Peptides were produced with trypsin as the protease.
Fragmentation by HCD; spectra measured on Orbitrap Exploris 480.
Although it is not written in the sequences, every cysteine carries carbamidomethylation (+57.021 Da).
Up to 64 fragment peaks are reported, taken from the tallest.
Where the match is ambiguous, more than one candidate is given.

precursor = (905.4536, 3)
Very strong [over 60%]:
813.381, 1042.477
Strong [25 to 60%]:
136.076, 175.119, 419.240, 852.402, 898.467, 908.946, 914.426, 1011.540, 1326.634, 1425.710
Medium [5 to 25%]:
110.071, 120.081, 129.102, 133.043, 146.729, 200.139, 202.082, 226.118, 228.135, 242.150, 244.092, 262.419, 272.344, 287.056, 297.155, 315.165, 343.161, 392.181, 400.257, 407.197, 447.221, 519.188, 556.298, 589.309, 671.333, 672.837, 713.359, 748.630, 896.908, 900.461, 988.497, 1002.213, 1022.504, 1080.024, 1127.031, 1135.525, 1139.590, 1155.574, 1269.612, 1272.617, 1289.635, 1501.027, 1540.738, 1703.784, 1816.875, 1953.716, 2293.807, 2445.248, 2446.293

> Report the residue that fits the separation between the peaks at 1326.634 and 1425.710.
The two peaks differ by 99.076; this matches valine (V), residue mass 99.068.

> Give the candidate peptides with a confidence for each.
  IGGSLQDQVIYDVGNLQTPCHPFR, secure

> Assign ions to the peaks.
110.071	Imm-H
120.081	Imm-F
133.043	Imm-C(cam)
136.076	Imm-Y
175.119	y1
200.139	a3
202.082	int. GGS
228.135	b3
242.150	int. LQ
244.092	int. QD
297.155	b4-H2O
315.165	b4
343.161	int. DQV
392.181	int. IYD
407.197	y6++
419.240	y3
556.298	b6
671.333	b7
713.359	y12++
813.381	y6
852.402	y14++
898.467	b9
908.946	y15++
914.426	y7
1011.540	b10
1022.504	y17++
1042.477	y8
1080.024	y18++
1135.525	y19-NH3++
1155.574	y9
1269.612	y10
1272.617	y22++
1289.635	b12
1326.634	y11
1425.710	y12
1540.738	y13
1703.784	y14
1816.875	y15

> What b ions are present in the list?
b3, b4, b6, b7, b9, b10 and b12.

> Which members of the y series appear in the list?
y1, y3, y6, y7, y8, y9, y10, y11, y12, y13, y14, y15, y17, y18 and y22.

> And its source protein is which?
(rape) hypothetical protein (DARMORV10_A10P28690.1, A0A817BF91, Brassica napus), residues 122 to 145 (not unique: other genes encoding it, 3).

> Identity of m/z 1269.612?
At m/z 1269.612: y10, corresponding to the last 10 residues (NLQTPCHPFR), charge 1+.